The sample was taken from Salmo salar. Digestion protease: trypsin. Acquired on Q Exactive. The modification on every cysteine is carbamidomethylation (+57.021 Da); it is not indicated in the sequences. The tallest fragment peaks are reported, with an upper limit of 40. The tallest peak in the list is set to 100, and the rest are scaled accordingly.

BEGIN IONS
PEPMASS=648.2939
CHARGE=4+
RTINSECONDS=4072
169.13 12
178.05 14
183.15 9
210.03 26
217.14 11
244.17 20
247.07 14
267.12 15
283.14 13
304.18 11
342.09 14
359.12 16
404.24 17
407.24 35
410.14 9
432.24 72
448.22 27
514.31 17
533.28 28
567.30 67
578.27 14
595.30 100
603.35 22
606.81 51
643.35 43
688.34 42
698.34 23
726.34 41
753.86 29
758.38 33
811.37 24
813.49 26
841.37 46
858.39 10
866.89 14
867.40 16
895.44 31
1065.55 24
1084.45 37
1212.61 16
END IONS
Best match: RFQYMDQDMYFGLHDERNPK
Conf.: secure, 99%
Other contenders: none in contention
Modified residues: none
Formula: C114H164N32O34S2
Theoretical neutral mass: 2589.1529 Da
Bond coverage: 15 of 19
Protein: Venom factor isoform X1 (LOC106592053, A0ABM3DZ83)
Position in protein: 40-59
Species: Salmo salar
Observed mass: 2589.146 Da
Order not fixed by the main ion series: R1-F2, G12-L13, R17-N18, P19-K20
Interpreted peaks: 244.17: y2, 514.31: y4, 643.35: y5, 758.38: y6, 895.44: y7, 448.22: y7^2, 1065.55: y9, 533.28: y9^2, 1212.61: y10, 606.81: y10^2, 688.34: y11^2, 753.86: y12^2, 811.37: y13^2, 304.18: b2, 432.24: b3, 595.30: b4, 726.34: b5, 841.37: b6, 1084.45: b8, 866.89: y14-NH3^2, 578.27: b4-NH3, 404.24: a3, 567.30: a4, 698.34: a5, 247.07: int MD, 359.12: int DQD, 410.14: int YMD, 867.40: y14-NH3^2 M+1